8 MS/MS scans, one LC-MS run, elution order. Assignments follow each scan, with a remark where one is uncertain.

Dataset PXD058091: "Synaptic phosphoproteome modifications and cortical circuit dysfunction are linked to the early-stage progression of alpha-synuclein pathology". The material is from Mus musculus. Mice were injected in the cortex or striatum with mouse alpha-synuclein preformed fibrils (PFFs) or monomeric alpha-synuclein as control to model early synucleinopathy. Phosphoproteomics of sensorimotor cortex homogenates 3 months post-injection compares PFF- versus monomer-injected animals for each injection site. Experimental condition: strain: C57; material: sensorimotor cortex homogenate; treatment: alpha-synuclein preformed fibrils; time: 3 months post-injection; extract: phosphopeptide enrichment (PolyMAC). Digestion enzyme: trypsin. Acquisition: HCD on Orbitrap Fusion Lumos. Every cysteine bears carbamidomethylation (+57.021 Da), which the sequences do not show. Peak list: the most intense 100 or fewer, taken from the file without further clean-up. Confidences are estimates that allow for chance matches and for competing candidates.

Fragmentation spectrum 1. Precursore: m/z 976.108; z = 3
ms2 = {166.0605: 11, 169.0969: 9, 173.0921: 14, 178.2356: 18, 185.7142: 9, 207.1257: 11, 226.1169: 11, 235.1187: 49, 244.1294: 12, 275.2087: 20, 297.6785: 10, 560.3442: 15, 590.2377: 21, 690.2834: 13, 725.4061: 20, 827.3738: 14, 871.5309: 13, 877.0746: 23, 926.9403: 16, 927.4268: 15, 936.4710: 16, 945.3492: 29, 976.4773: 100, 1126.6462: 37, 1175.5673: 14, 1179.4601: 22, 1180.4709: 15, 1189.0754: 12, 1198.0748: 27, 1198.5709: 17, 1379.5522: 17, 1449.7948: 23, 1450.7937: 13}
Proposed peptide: AEPHSEDDSRDAS[Phospho]PPEPASPTIGLDKK
Assignment confidence: weak, 45%
Lower-ranked matches: AEPHS[Phospho]EDDSRDASPPEPASPTIGLDKK [very weak, 5%]; AEPHSEDDS[Phospho]RDASPPEPASPTIGLDKK [very weak, 5%]
Same sequence; the site is what is uncertain.
Observed mass: 2925.302 Da
Annotated peaks (top candidate):
173.0921 a2
275.2087 y2
560.3442 y5
690.2834 b13-H3PO4++
725.4061 y14++
871.5309 y8
877.0746 y24+++
1126.6462 y11
1379.5522 b13-H3PO4
1449.7948 y14
1450.7937 y14 isotope

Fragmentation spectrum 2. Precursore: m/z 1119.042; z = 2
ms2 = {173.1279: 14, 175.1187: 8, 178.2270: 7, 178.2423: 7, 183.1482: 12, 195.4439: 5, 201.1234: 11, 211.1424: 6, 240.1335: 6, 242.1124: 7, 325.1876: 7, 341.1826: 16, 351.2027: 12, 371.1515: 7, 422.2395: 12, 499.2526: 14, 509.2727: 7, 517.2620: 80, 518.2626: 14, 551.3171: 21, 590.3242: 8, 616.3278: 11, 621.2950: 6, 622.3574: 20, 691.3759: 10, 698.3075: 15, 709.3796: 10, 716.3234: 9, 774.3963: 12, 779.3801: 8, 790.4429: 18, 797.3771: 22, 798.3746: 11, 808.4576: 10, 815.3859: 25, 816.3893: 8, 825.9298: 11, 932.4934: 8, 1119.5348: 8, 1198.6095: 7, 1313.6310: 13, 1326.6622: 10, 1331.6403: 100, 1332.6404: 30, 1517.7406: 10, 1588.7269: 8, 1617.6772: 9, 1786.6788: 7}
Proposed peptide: TVGT[Phospho]PIASVPGSTNTGTVPGSEK
Assignment confidence: moderate, 75%
Lower-ranked matches: T[Phospho]VGTPIASVPGSTNTGTVPGSEK [very weak, 10%]
Same sequence; the site is what is uncertain.
Observed mass: 2236.069 Da
Annotated peaks (top candidate):
173.1279 a2
183.1482 int PI-CO
201.1234 b2
211.1424 int PI
240.1335 b3-H2O
242.1124 int PGS
341.1826 b4-H3PO4
499.2526 y5-H2O
517.2620 y5
518.2626 y5 isotope
551.3171 b6-H3PO4
616.3278 y6
622.3574 b7-H3PO4
709.3796 b8-H3PO4
774.3963 y8
808.4576 b9-H3PO4
1313.6310 y14-H2O
1331.6403 y14
1332.6404 y14 isotope
1517.7406 y16

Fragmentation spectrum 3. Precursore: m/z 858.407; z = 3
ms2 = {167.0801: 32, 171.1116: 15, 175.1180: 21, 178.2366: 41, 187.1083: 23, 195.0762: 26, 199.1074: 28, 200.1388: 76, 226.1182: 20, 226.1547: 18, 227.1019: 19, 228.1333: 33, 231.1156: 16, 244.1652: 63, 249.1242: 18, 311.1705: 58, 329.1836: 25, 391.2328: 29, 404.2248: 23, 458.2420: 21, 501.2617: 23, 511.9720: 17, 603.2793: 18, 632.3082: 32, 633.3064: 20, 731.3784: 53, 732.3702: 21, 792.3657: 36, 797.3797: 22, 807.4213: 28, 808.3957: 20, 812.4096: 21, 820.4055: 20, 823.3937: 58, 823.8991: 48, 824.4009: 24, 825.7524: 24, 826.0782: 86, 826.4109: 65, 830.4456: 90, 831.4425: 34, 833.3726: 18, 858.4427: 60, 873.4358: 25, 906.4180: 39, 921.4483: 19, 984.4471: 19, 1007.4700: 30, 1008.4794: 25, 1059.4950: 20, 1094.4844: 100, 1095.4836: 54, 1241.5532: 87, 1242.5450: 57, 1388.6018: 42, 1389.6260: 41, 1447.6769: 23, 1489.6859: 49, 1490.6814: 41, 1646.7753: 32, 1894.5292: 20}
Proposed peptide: KGESVMVVPTLS[Phospho]EEEAKQCFPK
Assignment confidence: moderate, 70%
Lower-ranked matches: KGESVMVVPT[Phospho]LSEEEAKQCFPK [very weak, 20%]
Same sequence; the site is what is uncertain.
Observed mass: 2572.199 Da
Annotated peaks (top candidate):
226.1547 y2-H2O
244.1652 y2
311.1705 int EAK-H2O
329.1836 int EAK
391.2328 y3
501.2617 b5
632.3082 b6
633.3064 b6 isotope
731.3784 b7
807.4213 y6
823.3937 y14-H3PO4++
823.8991 y14-H3PO4++ isotope
824.4009 y14-H3PO4++ 2nd isotope
825.7524 prec-H3PO4+++
830.4456 b8
831.4425 b8 isotope
1447.6769 y12-H3PO4

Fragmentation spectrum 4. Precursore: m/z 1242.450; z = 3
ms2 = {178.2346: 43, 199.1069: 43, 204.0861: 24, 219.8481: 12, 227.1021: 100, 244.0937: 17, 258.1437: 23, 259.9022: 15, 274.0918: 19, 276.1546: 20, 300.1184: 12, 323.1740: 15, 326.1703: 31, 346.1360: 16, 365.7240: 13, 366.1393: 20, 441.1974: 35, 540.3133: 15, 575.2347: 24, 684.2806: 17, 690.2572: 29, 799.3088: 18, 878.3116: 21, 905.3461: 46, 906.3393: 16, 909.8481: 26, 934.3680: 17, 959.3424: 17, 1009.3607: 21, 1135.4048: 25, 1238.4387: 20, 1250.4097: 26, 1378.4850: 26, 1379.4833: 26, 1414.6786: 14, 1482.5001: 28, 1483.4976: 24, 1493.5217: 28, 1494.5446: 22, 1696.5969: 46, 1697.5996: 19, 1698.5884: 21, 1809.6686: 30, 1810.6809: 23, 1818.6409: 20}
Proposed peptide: FSEMMDHMGGDEDVDLPEVDGADDDSQDS[Phospho]DDEK
Assignment confidence: strong, 90%
Observed mass: 3724.328 Da
Residues whose order the peaks leave open: F1-H7, G9-D11, E12-D13, V14-D15, P17-D31, E32-K33
Annotated peaks:
199.1069 int PE-CO
227.1021 int PE
244.0937 int QD
258.1437 y2-H2O
276.1546 y2
326.1703 int DLP
346.1360 b3-H2O
441.1974 int PEVD
575.2347 y5-H3PO4
690.2572 y6-H3PO4
878.3116 b7
905.3461 b16++
909.8481 y17-H3PO4++
1009.3607 b8
1135.4048 y10-H3PO4
1238.4387 b11
1250.4097 y11-H3PO4
1378.4850 y13-H3PO4
1379.4833 y13-H3PO4 isotope
1482.5001 b13
1483.4976 b13 isotope
1493.5217 y14-H3PO4
1696.5969 b15
1697.5996 b15 isotope
1698.5884 b15 2nd isotope
1809.6686 b16
1810.6809 b16 isotope

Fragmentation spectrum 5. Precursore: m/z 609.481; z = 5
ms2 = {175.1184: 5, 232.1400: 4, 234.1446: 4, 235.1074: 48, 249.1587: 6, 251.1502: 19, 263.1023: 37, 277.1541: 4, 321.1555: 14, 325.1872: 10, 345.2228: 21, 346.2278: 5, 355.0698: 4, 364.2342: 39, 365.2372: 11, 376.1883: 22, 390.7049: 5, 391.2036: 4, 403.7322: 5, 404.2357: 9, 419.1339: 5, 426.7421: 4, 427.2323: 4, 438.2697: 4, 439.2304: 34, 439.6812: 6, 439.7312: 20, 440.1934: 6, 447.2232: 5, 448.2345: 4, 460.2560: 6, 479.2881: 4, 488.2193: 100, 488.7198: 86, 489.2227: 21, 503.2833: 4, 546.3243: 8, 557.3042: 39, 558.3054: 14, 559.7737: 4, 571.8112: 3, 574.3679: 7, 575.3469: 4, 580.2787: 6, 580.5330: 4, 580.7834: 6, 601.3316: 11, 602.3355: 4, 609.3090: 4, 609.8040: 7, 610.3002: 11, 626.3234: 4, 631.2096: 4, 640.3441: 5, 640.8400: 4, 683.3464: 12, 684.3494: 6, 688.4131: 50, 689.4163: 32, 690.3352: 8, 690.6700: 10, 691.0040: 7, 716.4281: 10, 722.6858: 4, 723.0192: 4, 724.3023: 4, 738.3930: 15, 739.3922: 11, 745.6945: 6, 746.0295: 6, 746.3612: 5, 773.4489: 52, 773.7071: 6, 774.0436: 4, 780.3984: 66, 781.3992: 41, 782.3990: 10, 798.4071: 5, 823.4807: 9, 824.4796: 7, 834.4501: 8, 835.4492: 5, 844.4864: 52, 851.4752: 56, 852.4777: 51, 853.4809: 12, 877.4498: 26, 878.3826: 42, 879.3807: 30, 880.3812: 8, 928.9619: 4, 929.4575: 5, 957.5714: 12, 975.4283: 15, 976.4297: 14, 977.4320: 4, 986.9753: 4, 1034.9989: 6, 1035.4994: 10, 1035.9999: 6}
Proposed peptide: DFY[Phospho]LATSPPDSFLDDHHLTRPHPER
Assignment confidence: weak, 40%
Lower-ranked matches: DFYLATS[Phospho]PPDSFLDDHHLTRPHPER [very weak, 30%]; DFYLAT[Phospho]SPPDSFLDDHHLTRPHPER [very weak, 15%]
Same sequence; the site is what is uncertain.
Observed mass: 3042.369 Da
Annotated peaks (top candidate):
175.1184 y1
235.1074 a2
263.1023 b2
427.2323 y10+++
503.2833 y8++
571.8112 y9++
640.3441 y10++
640.8400 y10++ isotope
690.3352 y17+++
690.6700 y17+++ isotope
691.0040 y17+++ 2nd isotope
722.6858 y18+++
723.0192 y18+++ isotope
928.9619 y15++
929.4575 y15++ isotope
1034.9989 y17++
1035.4994 y17++ isotope
1035.9999 y17++ 2nd isotope
Further peaks fit a co-eluting peptide: DFLAGGIAAAVSK, 2+, precursor 610.34. Ions: y2 234.1446, b3 376.1883, b4 447.2232, y6 546.3243, y8 716.4281, y9 773.4489, y10 844.4864, y11 957.5714

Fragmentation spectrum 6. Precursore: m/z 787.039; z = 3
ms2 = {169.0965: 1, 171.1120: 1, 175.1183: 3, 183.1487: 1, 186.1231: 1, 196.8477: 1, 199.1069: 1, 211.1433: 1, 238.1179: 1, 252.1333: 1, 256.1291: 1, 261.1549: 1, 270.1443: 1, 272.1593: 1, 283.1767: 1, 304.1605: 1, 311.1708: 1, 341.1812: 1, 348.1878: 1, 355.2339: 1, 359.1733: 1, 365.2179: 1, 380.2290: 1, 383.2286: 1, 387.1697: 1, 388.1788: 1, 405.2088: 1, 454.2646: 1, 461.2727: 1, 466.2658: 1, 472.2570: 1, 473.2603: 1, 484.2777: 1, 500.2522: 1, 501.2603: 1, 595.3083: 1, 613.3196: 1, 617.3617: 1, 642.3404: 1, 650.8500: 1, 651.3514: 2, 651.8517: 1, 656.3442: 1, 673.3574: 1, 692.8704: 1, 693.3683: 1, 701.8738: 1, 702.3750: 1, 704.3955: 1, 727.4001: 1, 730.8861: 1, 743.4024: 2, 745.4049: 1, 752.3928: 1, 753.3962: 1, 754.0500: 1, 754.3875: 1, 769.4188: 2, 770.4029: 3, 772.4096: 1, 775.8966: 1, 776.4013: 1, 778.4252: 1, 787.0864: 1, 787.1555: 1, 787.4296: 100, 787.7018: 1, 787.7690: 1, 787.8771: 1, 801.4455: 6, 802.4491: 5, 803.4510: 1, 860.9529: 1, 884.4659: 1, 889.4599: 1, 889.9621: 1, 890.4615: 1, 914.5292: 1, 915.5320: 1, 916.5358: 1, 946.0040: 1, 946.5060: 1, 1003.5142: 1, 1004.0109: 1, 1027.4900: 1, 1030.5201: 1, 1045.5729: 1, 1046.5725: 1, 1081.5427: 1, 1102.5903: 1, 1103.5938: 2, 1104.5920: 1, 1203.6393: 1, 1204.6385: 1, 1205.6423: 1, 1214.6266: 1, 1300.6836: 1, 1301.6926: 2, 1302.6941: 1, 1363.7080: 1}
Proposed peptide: S[Phospho]WDLGGISAPRPTPALGPGCNR
Assignment confidence: strong, 90%
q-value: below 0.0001
Observed mass: 2358.095 Da
Residues whose order the peaks leave open: S1-W2, G6-I7, S8-N21
Annotated peaks:
175.1183 y1
754.3875 prec-H3PO4+++
775.8966 y15++
776.4013 y15++ isotope
860.9529 y17++
889.4599 y18++
889.9621 y18++ isotope
890.4615 y18++ 2nd isotope
946.0040 y19++
946.5060 y19++ isotope
1003.5142 y20++
1004.0109 y20++ isotope
Further peaks fit a co-eluting peptide: GLTPTGMLPSGVLSGGK, 2+, precursor 786.43. Ions: b2 171.1120, y3 261.1549, b3 272.1593, y4 348.1878, y5 461.2727, y7 617.3617, y8 704.3955, y9 801.4455, y10 914.5292, y11 1045.5729, y12 1102.5903, y13 1203.6393

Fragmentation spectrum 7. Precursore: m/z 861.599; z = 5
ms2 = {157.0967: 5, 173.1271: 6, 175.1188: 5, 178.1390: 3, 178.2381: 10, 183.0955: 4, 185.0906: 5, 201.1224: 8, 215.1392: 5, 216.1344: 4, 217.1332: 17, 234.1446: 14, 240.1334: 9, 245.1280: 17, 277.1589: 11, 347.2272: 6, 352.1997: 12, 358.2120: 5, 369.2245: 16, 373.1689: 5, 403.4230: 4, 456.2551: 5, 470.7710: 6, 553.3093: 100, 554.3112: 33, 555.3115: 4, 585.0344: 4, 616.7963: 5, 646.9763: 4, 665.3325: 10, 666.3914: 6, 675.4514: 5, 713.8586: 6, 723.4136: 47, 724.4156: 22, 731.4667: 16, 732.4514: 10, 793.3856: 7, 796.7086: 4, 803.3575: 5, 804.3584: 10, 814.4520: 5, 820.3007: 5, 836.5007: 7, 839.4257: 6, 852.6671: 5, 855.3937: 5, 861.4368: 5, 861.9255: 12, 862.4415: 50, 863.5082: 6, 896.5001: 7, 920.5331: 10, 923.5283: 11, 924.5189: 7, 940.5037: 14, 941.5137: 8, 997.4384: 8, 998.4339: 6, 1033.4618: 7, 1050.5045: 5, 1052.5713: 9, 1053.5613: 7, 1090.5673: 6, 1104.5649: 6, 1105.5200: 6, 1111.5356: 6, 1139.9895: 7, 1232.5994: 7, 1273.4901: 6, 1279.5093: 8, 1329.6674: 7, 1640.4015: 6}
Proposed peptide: GSLDSDNDDEKDPQHS[Phospho]SNATHHADKIPFLESLGLPSPPR
Assignment confidence: very weak, 25%
Lower-ranked matches: GSLDSDNDDEKDPQHSS[Phospho]NATHHADKIPFLESLGLPSPPR [very weak, 25%]; GSLDS[Phospho]DNDDEKDPQHSSNATHHADKIPFLESLGLPSPPR [very weak, 15%]; GSLDSDNDDEKDPQHSSNAT[Phospho]HHADKIPFLESLGLPSPPR [very weak, 15%]
Same sequence; the site is what is uncertain.
Observed mass: 4302.959 Da
Annotated peaks (top candidate):
157.0967 int PS-CO
173.1271 int SL-CO
175.1188 y1
185.0906 int PS
201.1224 int SL
217.1332 int PF-CO
240.1334 b3-H2O
245.1280 int PF
277.1589 y5++
352.1997 y3-NH3
358.2120 int IPF
369.2245 y3
373.1689 b4
456.2551 y4
553.3093 y5
554.3112 y5 isotope
555.3115 y5 2nd isotope
666.3914 y6
723.4136 y7
724.4156 y7 isotope
836.5007 y8
923.5283 y9
1052.5713 y10
1273.4901 b12-H2O

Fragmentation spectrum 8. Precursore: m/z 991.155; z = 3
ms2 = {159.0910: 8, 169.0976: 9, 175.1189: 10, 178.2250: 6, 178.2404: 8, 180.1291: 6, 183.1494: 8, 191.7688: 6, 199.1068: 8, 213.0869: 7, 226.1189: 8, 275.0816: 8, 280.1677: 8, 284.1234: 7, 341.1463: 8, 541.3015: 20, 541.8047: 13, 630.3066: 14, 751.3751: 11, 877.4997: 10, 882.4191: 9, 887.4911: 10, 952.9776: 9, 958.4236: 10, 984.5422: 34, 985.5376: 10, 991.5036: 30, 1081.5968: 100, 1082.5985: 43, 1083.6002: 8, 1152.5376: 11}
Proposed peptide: QMT[Phospho]PVKGEPLGVICNWPPALESALQR
Assignment confidence: weak, 60%
Observed mass: 2970.443 Da
Annotated peaks:
159.0910 immonium W
169.0976 int PA
175.1189 y1
275.0816 int CN
284.1234 int GEP
541.3015 y10++
541.8047 y10++ isotope
887.4911 y8
984.5422 y9
985.5376 y9 isotope
1081.5968 y10
1082.5985 y10 isotope
1083.6002 y10 2nd isotope